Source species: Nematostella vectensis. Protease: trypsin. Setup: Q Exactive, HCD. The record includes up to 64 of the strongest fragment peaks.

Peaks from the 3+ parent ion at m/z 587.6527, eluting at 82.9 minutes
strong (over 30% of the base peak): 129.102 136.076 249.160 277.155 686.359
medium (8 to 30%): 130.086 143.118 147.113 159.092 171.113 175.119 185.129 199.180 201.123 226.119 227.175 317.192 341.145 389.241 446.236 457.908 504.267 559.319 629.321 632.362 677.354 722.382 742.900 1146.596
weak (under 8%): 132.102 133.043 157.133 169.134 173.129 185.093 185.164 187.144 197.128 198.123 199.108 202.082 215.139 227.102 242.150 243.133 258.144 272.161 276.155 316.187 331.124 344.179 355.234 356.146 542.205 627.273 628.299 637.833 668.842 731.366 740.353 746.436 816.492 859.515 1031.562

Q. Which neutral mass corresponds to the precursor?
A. 1759.936 Da, where the mass equals 3 times (m/z − 1.00728).

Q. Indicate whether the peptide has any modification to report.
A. No modification to report.

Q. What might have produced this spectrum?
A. LYIPQDSQAIKDLEK
Match confidence: 0.99
Other candidates: nothing close

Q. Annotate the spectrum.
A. y1+ at 147.113, y2+ at 276.155, y3+ at 389.241, y4+ at 504.267, y5+ at 632.362, y7+ at 816.492, y9+ at 1031.562, y10+ at 1146.596, y11++ at 637.833, y12++ at 686.359, y12+++ at 457.908, y13++ at 742.900, b2+ at 277.155, y1-H2O+ at 129.102, y1-NH3+ at 130.086, y2-H2O+ at 258.144, y11-NH3++ at 629.321, y12-H2O++ at 677.354, a2+ at 249.160, int(AI-CO) at 157.133, int(AI) at 185.129, int(PQ-CO) at 198.123, int(LE-CO) at 215.139, int(PQ) at 226.119, int(LE) at 243.133, int(QDS) at 331.124, int(PQD) at 341.145, int(PQDSQA) at 627.273, imm Y at 136.076
Probable co-eluting peptide: GLTPEEADTQYLEAAR [z=3] - b2+ at 171.113, y1+ at 175.119, b3+ at 272.161, y3+ at 317.192, y4+ at 446.236, y5+ at 559.319, y6+ at 722.382